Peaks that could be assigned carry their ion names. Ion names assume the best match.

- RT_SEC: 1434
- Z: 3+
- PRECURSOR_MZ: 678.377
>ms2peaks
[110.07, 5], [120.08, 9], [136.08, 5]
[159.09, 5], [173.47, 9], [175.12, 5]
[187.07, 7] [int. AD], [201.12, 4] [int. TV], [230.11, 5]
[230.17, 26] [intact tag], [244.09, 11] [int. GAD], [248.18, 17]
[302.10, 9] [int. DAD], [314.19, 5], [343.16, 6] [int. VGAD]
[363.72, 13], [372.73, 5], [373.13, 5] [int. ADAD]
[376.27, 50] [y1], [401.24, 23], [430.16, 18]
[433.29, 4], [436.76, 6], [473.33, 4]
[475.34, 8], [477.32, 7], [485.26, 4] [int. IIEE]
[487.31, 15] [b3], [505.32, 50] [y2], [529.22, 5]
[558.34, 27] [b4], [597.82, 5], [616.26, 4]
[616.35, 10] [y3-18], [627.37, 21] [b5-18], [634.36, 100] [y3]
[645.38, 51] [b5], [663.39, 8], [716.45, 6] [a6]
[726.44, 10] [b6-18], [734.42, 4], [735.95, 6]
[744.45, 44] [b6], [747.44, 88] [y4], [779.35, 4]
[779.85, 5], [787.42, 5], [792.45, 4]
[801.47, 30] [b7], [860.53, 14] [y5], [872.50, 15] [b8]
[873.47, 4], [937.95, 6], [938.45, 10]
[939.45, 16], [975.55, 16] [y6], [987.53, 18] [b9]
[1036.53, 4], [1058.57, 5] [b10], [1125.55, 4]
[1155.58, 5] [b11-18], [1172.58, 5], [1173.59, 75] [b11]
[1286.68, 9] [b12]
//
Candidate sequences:
#1 [+229.1629]-GTVASVGADADIIEEK[+229.1629], near certain
Mods: a TMT 6/10/11-plex tag on the N-terminus and a TMT 6/10/11-plex tag on K16; Calculated mass: 2032.1094 Da; Intensity explained: 74%; Bonds covered: 13 of 15; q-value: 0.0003; Precursor neutral mass: 2032.109 Da; Residues the ladder does not order: G1-V3

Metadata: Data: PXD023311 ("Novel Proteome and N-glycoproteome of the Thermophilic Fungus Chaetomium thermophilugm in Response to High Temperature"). The sample material stems from Thermochaetoides thermophila. Experimental condition: strain: CGMCC 3.17990; material: mycelium; medium: CCM medium; time: 3 days growth; temperature: 30, 50 and 55 °C mixed in one TMT set; fraction: 4. Proteins were proteolysed with trypsin. These are HCD spectra acquired on Q Exactive Plus.